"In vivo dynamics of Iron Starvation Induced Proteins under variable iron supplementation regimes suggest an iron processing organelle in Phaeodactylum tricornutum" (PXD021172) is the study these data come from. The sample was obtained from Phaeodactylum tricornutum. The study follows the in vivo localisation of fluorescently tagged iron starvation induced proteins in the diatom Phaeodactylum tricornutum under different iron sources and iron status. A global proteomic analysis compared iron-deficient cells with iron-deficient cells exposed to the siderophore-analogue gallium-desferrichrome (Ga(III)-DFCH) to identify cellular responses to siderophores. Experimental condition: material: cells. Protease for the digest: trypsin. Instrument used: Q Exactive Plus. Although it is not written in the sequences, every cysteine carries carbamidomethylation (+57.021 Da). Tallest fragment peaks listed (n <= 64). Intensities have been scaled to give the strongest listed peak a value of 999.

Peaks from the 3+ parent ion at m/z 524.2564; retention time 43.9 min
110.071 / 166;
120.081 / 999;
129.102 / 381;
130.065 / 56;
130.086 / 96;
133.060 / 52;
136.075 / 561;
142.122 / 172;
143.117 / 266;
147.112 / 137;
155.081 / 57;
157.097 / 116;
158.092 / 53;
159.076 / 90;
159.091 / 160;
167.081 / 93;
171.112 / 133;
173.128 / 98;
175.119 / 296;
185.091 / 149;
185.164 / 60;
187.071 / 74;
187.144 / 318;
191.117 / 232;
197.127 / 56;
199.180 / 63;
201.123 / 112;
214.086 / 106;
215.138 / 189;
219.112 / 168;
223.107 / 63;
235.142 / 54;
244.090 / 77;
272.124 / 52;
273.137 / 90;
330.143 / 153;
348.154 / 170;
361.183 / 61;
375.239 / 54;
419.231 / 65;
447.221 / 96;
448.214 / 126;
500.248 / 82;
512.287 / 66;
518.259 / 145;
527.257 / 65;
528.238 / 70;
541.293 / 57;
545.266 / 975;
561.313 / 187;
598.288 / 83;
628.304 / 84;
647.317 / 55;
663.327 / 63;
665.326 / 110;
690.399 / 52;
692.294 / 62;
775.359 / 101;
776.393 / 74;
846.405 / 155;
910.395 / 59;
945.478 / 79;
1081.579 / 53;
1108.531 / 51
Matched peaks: 175.119 (y1), 361.183 (y3), 448.214 (y4), 545.266 (y5), 273.137 (y5++), 215.138 (b2), 158.092 (y1-NH3), 527.257 (y5-H2O), 528.238 (y5-NH3), 628.304 (y6-CH4SO), 846.405 (y8-CH4SO), 945.478 (y9-CH4SO), 197.127 (b2-H2O), 187.144 (a2), 143.117 (VA-CO internal), 157.097 (PS-CO internal), 159.076 (GE-CO internal), 167.081 (PS-H2O internal), 171.112 (VA internal), 185.091 (PS internal), 187.071 (GE internal), 191.117 (AF-CO internal), 219.112 (AF internal), 330.143 (PSY-H2O internal), 348.154 (PSY internal), 447.221 (PSYV internal), 518.259 (PSYVA internal), 665.326 (PSYVAF internal), 120.081 (imm F), 136.075 (imm Y)
ID: ITPSYVAFM[+15.9949]PSGER
Est. probability: 99%
Not ruled out: none in contention
Theoretical neutral mass: 1569.7497 Da | Mass error: -1.5 ppm | Share of listed intensity explained: 66% | Backbone bonds with an ion: 5 of 13 | From protein: BiP (Q41074) | Organism: Phaeodactylum tricornutum | Neutral mass: 1569.747 Da | Order not shown by the fragments: I1-T2, P3-M9, G12-E13